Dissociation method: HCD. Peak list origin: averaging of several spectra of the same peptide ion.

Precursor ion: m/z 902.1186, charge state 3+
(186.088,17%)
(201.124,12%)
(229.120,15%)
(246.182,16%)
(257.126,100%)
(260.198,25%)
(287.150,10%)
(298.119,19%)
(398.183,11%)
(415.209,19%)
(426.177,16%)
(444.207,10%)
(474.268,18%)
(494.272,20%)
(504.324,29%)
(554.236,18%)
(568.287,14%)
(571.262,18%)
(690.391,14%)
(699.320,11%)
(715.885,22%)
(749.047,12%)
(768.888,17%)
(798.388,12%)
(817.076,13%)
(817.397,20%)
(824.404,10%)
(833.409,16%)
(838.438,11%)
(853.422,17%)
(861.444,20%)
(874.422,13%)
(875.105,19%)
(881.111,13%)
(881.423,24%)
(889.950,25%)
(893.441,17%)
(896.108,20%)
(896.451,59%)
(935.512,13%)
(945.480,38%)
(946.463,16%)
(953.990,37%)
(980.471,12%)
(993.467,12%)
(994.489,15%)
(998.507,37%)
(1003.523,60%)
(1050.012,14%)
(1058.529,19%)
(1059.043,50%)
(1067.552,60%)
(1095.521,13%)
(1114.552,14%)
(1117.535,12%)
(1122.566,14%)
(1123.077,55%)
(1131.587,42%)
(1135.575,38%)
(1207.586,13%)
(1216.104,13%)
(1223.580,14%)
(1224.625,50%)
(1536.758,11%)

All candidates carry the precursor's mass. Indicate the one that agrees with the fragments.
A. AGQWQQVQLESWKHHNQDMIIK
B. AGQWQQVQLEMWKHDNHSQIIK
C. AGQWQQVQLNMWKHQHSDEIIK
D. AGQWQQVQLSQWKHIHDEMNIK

A, that is, AGQWQQVQLESWKHHNQDMIIK. Matching b and y ions: 19 for A, 14 for B, 12 for C and 13 for D.

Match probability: 99%
Annotation:
| m/z | ion |
|---|---|
| 257.126 | b3 |
| 1003.523 | y16(2+) |
| 1067.552 | y17(2+) |
| 896.451 | prec-NH3(3+) |
| 1123.077 | y18-NH3(2+) |
| 1059.043 | y17-NH3(2+) |
| 1224.625 | y19(2+) |
| 1131.587 | y18(2+) |
| 1135.575 | y9 |
| 945.480 | y15-NH3(2+) |
| 998.507 | y8 |
| 953.990 | y15(2+) |
| 504.324 | y4 |
| 889.950 | y14(2+) |
| 260.198 | y2 |
| 881.423 | y14-NH3(2+) |
| 861.444 | y7 |
| 896.108 | prec-H2O(3+) |
| 1058.529 | y17-H2O(2+) |
| 571.262 | b5 |
| 554.236 | b5-NH3 |
| 186.088 | internal-GQ |
| 768.888 | y12(2+) |
| 833.409 | y13(2+) |
| 426.177 | b4-NH3 |
| 994.489 | y16-H2O(2+) |
| 1122.566 | y18-H2O(2+) |
| 568.287 | y9(2+) |
| 1216.104 | y19-NH3(2+) |
| 980.471 | y8-H2O |
| 1117.535 | y9-H2O |
| 798.388 | b7 |
| 1536.758 | y12 |
| 699.320 | b6 |
| 824.404 | y13-H2O(2+) |